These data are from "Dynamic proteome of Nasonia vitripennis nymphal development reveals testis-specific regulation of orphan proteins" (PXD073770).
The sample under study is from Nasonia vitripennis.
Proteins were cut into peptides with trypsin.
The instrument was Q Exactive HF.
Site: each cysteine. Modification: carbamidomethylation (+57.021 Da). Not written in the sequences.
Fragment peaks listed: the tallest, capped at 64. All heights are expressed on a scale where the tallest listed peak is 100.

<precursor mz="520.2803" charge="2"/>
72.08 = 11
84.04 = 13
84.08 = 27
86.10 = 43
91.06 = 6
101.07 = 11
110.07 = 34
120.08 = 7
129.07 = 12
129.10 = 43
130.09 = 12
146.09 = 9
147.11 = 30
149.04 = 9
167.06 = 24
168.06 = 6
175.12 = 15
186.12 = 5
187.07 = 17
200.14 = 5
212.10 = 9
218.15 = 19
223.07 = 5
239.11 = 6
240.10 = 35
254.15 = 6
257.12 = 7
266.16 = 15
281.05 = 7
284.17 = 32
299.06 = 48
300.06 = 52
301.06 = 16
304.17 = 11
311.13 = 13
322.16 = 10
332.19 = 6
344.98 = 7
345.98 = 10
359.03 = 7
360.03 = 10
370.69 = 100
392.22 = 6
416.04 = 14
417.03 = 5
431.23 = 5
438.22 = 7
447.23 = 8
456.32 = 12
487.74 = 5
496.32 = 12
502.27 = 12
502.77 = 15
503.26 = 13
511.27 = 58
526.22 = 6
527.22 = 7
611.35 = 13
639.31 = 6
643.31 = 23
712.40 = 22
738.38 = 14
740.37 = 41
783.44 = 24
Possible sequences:
1. QQATDLVHK (prob. 0.99)
Modified residues: none | Formula: C44H74N14O15 | Theoretical neutral mass: 1038.5458 Da | Precursor error: +0.2 ppm | Share of listed intensity explained: 46% | Protein match: Microtubule-actin cross-linking factor 1 (A0A7M7Q4I4) | Position in protein: 5640-5648 | Residues whose order the peaks leave open: L6-V7
Marked peaks: y1 at 147.11 | y2 at 284.17 | y4 at 496.32 | y5 at 611.35 | y6 at 712.40 | y7 at 783.44 | y7^2+ at 392.22 | b2 at 257.12 | b8^2+ at 447.23 | y1-18 at 129.10 | y1-17 at 130.09 | y2-18 at 266.16 | b2-18 at 239.11 | b2-17 at 240.10 | b3-17 at 311.13 | b5-18 at 526.22 | b6-18 at 639.31 | b7-18 at 738.38 | b8-18^2+ at 438.22 | a1 at 101.07 | p-18^2+ at 511.27 | immonium V at 72.08 | immonium Q-17 at 84.04 | immonium K-17 at 84.08 | immonium L/I at 86.10 | immonium H at 110.07